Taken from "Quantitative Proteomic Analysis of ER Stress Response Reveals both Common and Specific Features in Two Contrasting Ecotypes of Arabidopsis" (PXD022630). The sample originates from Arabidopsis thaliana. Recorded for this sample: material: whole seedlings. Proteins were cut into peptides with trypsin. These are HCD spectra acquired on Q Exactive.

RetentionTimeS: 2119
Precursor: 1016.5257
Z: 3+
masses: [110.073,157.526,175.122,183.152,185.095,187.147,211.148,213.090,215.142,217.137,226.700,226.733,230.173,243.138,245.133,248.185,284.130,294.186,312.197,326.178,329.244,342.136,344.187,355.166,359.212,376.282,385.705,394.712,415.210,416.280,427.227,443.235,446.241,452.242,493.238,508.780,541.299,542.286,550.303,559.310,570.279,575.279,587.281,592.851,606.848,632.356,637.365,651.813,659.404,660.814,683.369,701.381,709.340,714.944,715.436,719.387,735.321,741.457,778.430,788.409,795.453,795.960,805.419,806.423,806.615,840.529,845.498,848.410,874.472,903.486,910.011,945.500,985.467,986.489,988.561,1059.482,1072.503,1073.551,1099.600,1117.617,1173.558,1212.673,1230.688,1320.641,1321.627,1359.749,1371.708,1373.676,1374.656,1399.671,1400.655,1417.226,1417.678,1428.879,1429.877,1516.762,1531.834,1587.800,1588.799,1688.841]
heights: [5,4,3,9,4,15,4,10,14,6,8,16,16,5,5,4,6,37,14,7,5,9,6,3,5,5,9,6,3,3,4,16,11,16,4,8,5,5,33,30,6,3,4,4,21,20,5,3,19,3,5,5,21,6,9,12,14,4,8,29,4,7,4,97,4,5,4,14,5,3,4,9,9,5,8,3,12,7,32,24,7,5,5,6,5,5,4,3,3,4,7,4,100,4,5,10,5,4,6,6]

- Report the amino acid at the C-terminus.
  Arginine (R)

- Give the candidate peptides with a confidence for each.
  [TMT6plex]-VSTDSSPITIETAVPFTSHLC[Carbamidomethyl]ESPSR
Conf.: 99%

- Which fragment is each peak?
  175.122	y1
359.212	y3
446.241	y4
575.279	y5
735.321	y6
848.410	y7
985.467	y8
493.238	y8 2+
1072.503	y9
1173.558	y10
587.281	y10 2+
1320.641	y11
660.814	y11 2+
1417.678	y12
709.340	y12 2+
1516.762	y13
1587.800	y14
1688.841	y15
329.244	b1
416.280	b2
632.356	b4
719.387	b5
806.423	b6
903.486	b7
1117.617	b9
1230.688	b10
1359.749	b11
1531.834	b13
245.133	y2-NH3
651.813	y11-H2O 2+
1399.671	y12-H2O
1400.655	y12-NH3
701.381	b5-H2O
788.409	b6-H2O
1099.600	b9-H2O
1212.673	b10-H2O
778.430	a6
183.152	internal PI-CO
185.095	internal SP
187.147	internal IT-CO
211.148	internal PI
215.142	internal IT
243.138	internal IE
294.186	internal PIT-H2O
312.197	internal PIT
326.178	internal TIE-H2O
344.187	internal TIE
570.279	internal PFTSH
683.369	internal PFTSHL
110.073	imm. H
230.173	whole tag
1321.627	y11 M+1
1588.799	y14 M+1

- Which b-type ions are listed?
  b1, b2, b4, b5, b6, b7, b9, b10, b11 and b13.